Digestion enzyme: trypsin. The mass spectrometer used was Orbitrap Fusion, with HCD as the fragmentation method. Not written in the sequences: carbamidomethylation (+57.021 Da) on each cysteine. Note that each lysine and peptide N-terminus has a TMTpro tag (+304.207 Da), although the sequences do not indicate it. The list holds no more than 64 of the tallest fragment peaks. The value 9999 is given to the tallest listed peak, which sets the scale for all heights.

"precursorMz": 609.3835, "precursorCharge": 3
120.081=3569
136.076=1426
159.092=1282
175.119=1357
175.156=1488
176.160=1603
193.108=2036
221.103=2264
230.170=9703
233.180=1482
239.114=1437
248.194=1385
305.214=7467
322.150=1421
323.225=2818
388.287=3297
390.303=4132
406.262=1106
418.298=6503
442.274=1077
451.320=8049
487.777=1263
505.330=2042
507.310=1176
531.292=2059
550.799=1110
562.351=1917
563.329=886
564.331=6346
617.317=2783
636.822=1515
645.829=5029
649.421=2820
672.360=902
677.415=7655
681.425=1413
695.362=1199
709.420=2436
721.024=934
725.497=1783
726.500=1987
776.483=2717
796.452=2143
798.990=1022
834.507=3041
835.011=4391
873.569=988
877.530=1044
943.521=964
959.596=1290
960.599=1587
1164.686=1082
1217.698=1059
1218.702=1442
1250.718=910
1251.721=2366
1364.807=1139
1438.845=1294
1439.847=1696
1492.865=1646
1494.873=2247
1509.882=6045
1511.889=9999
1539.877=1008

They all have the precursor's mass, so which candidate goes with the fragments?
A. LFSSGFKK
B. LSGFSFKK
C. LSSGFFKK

Answer: B
The b and y ion matches total 4 for A, 7 for B and 5 for C.

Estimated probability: 99%
Ions assigned: 451.320 [y1 +K], 418.298 [b1 +L], 505.330 [b2 +S], 562.351 [b3 +G], 709.420 [b4 +F], 796.452 [b5 +S], 943.521 [b6 +F], 390.303 [a1], 681.425 [a4], 120.081 [Imm-F], 305.214 [tag ion]